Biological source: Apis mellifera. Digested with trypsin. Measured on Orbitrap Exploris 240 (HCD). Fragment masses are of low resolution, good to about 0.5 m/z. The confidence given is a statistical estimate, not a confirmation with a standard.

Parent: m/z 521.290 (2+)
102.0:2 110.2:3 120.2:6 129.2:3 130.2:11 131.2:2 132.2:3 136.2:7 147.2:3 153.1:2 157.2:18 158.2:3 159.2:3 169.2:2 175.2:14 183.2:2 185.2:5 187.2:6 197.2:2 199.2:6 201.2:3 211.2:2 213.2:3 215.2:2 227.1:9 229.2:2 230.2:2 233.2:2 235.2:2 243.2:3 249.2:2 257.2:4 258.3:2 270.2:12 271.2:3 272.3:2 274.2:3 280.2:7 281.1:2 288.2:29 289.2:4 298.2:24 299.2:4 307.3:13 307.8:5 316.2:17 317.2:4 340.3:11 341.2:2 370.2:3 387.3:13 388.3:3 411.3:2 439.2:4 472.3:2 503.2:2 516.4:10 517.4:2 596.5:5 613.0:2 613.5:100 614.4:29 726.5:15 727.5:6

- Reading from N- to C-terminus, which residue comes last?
  Arginine, symbol R.

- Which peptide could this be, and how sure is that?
  EWIPELVR
Assignment confidence: near certain, 99%

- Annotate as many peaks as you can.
  157.2: y1-H2O+, 159.2: Imm-W, 175.2: y1+, 257.2: y2-NH3+, 274.2: y2+, 288.2: a2+, 298.2: b2-H2O+, 307.3: y5++, 316.2: b2+, 387.3: y3+, 388.3: y3+ iso1, 411.3: b3-H2O+, 516.4: y4+, 517.4: y4+ iso1, 596.5: y5-NH3+, 613.5: y5+, 614.4: y5+ iso1, 726.5: y6+, 727.5: y6+ iso1

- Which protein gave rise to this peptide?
  Probable methylmalonate-semialdehyde/malonate-semialdehyde dehydrogenase [acylating], mitochondrial (409736, A0A7M7R454), residues 317 to 324.

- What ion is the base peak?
  Identity of m/z 613.5: y5+ - the last 5 residues (PELVR), charge 1+.

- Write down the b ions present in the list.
  b2.